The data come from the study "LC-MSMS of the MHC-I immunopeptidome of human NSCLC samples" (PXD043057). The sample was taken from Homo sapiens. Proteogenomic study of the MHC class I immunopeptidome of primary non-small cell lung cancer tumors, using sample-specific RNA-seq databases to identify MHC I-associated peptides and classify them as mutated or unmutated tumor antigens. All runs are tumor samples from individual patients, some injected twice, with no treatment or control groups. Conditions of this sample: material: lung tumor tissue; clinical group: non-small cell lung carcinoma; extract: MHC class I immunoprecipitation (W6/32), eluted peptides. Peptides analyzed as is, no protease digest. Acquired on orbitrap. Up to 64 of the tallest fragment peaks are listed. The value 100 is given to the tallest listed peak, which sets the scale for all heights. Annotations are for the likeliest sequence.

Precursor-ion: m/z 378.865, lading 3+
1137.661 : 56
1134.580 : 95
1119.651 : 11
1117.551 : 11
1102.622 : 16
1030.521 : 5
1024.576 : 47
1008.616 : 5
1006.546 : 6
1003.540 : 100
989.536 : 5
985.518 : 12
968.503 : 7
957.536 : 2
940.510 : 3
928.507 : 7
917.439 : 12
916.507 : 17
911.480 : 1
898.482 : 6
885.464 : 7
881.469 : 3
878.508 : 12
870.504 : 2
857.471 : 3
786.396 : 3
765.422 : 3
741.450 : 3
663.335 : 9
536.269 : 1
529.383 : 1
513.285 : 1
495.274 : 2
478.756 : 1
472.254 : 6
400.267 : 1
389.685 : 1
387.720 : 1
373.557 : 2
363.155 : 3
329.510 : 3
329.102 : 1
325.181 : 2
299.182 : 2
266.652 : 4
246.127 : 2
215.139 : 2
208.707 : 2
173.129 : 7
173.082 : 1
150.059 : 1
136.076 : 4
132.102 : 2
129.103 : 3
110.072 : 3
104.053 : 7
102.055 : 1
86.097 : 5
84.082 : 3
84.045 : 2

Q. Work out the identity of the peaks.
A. 150.059: y1, 663.335: y5, 389.685: y6^2, 472.254: b4, 898.482: b7, 985.518: b8, 917.439: y7-NH3, 1030.521: y8-NH3, 881.469: b7-NH3, 968.503: b8-NH3, 173.129: a2, 870.504: a7, 957.536: a8, 1134.580: p, 86.097: imm(L/I), 104.053: imm(M)

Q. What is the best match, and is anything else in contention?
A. SIRDRRNSM
Assignment confidence: firm, 99%

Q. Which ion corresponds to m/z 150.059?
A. At m/z 150.059: y1, corresponding to the last residue (M), charge 1+.